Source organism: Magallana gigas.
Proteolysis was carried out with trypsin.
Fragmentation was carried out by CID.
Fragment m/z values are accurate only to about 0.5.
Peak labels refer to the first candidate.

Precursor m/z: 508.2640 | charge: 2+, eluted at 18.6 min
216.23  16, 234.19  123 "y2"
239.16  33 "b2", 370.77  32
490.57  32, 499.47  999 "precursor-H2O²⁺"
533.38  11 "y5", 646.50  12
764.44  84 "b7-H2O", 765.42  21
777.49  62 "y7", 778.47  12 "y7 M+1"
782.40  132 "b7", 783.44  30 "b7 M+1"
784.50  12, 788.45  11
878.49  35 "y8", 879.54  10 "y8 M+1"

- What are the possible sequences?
  - HTMIIADSK | confident